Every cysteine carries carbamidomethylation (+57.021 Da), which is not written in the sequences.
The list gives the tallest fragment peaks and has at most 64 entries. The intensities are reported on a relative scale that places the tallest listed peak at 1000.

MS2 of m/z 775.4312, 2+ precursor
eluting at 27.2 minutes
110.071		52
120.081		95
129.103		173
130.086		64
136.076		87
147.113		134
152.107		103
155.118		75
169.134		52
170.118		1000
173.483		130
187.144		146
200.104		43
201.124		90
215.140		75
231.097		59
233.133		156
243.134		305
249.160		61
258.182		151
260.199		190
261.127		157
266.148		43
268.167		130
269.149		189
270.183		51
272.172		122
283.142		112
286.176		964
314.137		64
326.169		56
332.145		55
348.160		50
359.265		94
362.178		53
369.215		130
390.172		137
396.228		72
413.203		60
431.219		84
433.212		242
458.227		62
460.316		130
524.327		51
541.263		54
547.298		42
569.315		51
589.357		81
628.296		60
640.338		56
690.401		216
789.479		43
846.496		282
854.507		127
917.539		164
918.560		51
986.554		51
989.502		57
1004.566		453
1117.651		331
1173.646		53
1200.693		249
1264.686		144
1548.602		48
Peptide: AK[+86.0368]M[+15.9949]LSAGVTETVLK, 0.90
Theoretical neutral mass: 1548.8433 Da
Mass error: +2.9 ppm
Intensity explained: 59%
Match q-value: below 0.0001
Observed mass: 1548.848 Da
Order taken from the database: A1-K2
Annotated peaks: 147.11 y1, 260.20 y2, 359.27 y3, 460.32 y4, 589.36 y5, 690.40 y6, 789.48 y7, 846.50 y8, 917.54 y9, 1004.57 y10, 1117.65 y11, 1264.69 y12, 286.18 b2, 433.21 b3, 129.10 y1-H2O, 130.09 y1-NH3, 986.55 y10-H2O, 1200.69 y12-CH4SO, 268.17 b2-H2O, 269.15 b2-NH3, 369.22 b3-CH4SO, 258.18 a2, 201.12 int LS, 231.10 int TE, 233.13 int M[+15.9949]L-CO, 261.13 int M[+15.9949]L, 314.14 int TET-H2O, 332.15 int TET, 348.16 int M[+15.9949]LS, 362.18 int K[+86.0368]M[+15.9949]

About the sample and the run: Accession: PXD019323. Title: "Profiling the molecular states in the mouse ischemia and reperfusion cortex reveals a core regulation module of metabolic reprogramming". Source organism: Mus musculus. Protein cleavage by trypsin. Note that the data were acquired on Q Exactive Plus with HCD fragmentation.